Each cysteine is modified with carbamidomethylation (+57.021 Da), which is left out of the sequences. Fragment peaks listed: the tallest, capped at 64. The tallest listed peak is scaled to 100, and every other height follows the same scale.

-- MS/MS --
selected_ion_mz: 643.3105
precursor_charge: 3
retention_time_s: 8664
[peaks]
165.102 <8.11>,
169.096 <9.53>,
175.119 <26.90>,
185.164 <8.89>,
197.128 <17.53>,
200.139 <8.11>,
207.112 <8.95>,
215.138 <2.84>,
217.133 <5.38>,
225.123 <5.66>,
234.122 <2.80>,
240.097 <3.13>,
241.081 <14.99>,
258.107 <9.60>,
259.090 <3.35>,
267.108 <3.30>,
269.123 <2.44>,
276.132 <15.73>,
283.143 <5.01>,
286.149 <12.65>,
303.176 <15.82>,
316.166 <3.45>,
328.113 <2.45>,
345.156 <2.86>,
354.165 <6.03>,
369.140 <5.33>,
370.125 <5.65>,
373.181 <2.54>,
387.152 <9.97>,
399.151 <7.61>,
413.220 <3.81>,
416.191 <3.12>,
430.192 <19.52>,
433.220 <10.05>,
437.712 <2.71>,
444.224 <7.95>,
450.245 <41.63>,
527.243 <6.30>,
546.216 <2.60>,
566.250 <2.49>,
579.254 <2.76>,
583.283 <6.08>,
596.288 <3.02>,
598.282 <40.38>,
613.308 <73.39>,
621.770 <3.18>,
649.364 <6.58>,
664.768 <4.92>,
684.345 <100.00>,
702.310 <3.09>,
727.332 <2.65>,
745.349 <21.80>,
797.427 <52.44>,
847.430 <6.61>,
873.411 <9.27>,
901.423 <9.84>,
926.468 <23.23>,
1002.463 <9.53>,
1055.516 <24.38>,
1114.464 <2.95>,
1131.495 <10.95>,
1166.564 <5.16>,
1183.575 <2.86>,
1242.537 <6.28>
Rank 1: AKDDPAFQEELAYFQR (99%)
Elemental formula: C87H126N22O28
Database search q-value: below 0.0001
Source protein: Tryptophan synthase beta chain (trpB, P07345)
Organism: Pseudomonas aeruginosa
Precursor neutral mass: 1926.910 Da
Residues the ladder does not order: A1-K2
Peak identities: y5 (684.345) | y4 (613.308) | y6 (797.427) | y3 (450.245) | b6 (598.282) | y1 (175.119) | y8 (1055.516) | y7 (926.468) | b7 (745.349) | b4 (430.192) | y2 (303.176) | int(FQ) (276.132) | int(EE-H2O) (241.081) | y2-NH3 (286.149) | b10 (1131.495) | y3-NH3 (433.220) | int(QEE) (387.152) | int(QE) (258.107) | int(PA) (169.096) | b8 (873.411) | b2 (200.139) | int(PAFQ) (444.224) | int(DDPA) (399.151) | b5 (527.243) | y9-H2O 2+ (583.283) | int(QEE-H2O) (369.140) | int(PAF) (316.166) | int(EE) (259.090) | int(QE-H2O) (240.097) | int(PAFQEE) (702.310) | y4-NH3 (596.288) | b10-NH3 (1114.464) | y9 (1183.575) | b7-H2O (727.332) | b7 2+ (373.181) | b10 2+ (566.250) | int(DDP) (328.113)

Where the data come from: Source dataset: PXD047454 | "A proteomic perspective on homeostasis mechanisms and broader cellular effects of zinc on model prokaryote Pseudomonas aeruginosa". This sample is of Pseudomonas aeruginosa PAO1 origin. Sample conditions: material: cells; medium: M9 minimal medium; time: 16 h (mid-log phase). The enzyme used for digestion was trypsin. Note that the instrument was Q Exactive.